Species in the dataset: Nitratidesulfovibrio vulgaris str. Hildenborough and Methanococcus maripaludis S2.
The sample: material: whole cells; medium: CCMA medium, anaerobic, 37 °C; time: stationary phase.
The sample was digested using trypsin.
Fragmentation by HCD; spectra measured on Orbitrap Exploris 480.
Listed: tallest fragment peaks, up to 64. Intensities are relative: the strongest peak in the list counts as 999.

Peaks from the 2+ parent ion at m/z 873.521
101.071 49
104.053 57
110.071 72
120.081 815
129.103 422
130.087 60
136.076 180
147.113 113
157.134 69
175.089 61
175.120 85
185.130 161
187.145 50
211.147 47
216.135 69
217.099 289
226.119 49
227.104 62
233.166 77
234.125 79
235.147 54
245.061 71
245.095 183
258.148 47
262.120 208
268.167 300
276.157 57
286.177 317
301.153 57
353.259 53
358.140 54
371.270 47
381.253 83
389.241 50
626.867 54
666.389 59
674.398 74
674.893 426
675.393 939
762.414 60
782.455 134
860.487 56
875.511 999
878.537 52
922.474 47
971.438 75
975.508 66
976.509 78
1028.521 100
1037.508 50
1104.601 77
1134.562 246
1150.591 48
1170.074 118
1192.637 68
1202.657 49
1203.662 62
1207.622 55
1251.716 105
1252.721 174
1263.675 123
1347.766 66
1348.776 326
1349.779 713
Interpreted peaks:
147.113,y1
1347.766,y12
674.398,y12^2
185.130,b2
286.177,b3
129.103,y1-18
130.087,y1-17
860.487,y8-17
268.167,b3-18
381.253,b4-18
157.134,a2
120.081,imm. F
136.076,imm. Y
Shortlist: {"LATLPPYLFAGIDKVK": "90%"}
Modified residues: none | Molecular formula: C85H136N18O21 | Theoretical neutral mass: 1745.0127 Da | Explained intensity: 27% | Order not fixed by the main ion series: L1-A2, P5-V15